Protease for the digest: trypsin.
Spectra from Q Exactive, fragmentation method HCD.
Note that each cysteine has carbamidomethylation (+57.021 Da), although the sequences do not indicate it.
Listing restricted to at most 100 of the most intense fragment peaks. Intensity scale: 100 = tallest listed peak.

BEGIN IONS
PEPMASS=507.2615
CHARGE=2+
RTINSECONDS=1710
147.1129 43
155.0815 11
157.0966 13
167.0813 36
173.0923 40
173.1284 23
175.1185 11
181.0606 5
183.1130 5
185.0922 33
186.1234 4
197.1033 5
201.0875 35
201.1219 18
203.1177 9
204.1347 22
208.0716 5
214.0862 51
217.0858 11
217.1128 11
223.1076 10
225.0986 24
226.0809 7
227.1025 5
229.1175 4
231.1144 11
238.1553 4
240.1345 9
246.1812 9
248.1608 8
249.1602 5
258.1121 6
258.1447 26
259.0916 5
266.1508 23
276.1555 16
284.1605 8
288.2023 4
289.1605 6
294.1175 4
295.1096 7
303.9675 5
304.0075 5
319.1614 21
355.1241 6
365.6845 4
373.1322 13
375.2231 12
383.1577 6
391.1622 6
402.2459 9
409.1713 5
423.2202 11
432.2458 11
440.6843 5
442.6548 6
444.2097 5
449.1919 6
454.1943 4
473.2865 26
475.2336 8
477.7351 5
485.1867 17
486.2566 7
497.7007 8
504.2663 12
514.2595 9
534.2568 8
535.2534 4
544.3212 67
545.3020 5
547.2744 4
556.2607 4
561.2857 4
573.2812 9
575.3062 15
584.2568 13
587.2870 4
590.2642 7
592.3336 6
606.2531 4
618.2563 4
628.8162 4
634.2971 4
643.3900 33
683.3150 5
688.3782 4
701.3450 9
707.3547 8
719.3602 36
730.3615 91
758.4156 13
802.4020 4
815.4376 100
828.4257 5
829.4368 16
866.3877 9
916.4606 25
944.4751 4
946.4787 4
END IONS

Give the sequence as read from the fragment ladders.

The precursor at m/z 507.2615, charge 2+, has a neutral mass of 1012.508 Da.

With water plus a proton (19.018) as the starting point, the y ladder from the C-terminus reads:
y1 147.1129: +128.0951 = K
y2 246.1812: +99.0683 = V
y3 375.2231: +129.0419 = E
y4 504.2663: +129.0432 = E
y6 730.3615: +226.0952 = a gap that may be E + P (this step gives no order)
y7 829.4368: +99.0753 = V
y8 916.4606: +87.0238 = S
The last y ion falls 97.06 short of MH+, which corresponds to P

b series, reading in from the N-terminus, initial value a proton (1.007):
b2 185.0922: +184.0849 = a gap that may be P + S (this step gives no order)
b3 284.1605: +99.0683 = V

Combined: PSV<gap 226.0952>EEVK. These steps give only the mass of each gap.

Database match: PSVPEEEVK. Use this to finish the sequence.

PE accounts for the 226.0952 gap (calc. 226.095).
The whole peptide comes to 1012.508 Da, against 1012.508 measured.

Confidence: very strong
Ions assigned:
147.1129 y1
157.0966 a2
167.0813 b2-18
185.0922 b2
246.1812 y2
266.1508 b3-18
284.1605 b3
365.6845 y6(2+)
375.2231 y3
485.1867 PEEE internal
486.2566 y4-18
504.2663 y4
584.2568 PEEEV internal
730.3615 y6
829.4368 y7
916.4606 y8